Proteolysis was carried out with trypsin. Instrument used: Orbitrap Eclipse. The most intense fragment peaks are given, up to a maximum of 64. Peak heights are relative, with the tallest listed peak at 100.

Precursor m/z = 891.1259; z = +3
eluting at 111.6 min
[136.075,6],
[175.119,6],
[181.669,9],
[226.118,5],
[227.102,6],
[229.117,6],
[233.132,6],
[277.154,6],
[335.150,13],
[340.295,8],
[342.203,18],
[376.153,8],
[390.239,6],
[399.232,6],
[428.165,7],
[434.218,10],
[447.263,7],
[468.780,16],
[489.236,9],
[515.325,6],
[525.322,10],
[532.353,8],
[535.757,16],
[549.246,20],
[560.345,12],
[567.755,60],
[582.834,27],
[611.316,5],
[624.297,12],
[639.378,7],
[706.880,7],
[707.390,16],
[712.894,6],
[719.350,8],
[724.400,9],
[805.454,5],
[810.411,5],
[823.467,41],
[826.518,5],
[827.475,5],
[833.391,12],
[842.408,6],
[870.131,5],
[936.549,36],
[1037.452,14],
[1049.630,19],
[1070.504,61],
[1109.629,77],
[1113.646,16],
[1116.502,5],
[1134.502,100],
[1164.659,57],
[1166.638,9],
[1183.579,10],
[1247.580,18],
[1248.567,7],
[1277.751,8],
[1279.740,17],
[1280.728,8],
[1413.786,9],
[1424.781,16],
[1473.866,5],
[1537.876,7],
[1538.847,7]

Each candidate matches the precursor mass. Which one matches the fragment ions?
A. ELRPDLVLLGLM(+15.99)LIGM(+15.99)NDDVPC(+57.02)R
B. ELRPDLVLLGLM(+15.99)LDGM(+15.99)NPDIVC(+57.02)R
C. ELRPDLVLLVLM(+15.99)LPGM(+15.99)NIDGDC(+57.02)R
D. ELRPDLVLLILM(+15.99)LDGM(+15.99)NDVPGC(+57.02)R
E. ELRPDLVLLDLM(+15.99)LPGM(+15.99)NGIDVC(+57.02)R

Answer: E
Compare the matched b and y ions: 10 for A, 11 for B, 10 for C, 10 for D and 26 for E.

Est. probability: 99%
Ion assignments:
y1: 175.119
int. DL: 229.117
y2: 335.150
int. LLD: 342.203
int. DLM(+15.99): 376.153
b3: 399.232
y3: 434.218
b8 2+: 468.780
int. LDLM(+15.99): 489.236
b9 2+: 525.322
y10-CH4SO 2+: 535.757
y4: 549.246
y10 2+: 567.755
b10 2+: 582.834
b5: 611.316
y11 2+: 624.297
b11 2+: 639.378
b12 2+: 712.894
y6: 719.350
b6: 724.400
b7-H2O: 805.454
y21 3+: 810.411
b7: 823.467
y7: 833.391
b8: 936.549
y9: 1037.452
b9: 1049.630
y10-CH4SO: 1070.504
y10-H2O: 1116.502
y10: 1134.502
b10: 1164.659
y11: 1247.580
b11: 1277.751
b12: 1424.781
b13-CH4SO: 1473.866
b13: 1537.876
Likely also present: LYLIGIPGEPTIVAGLR (2+), giving b2 277.154, b3 390.239, b5 560.345, y8 826.518, y11 1109.629, y13 1279.740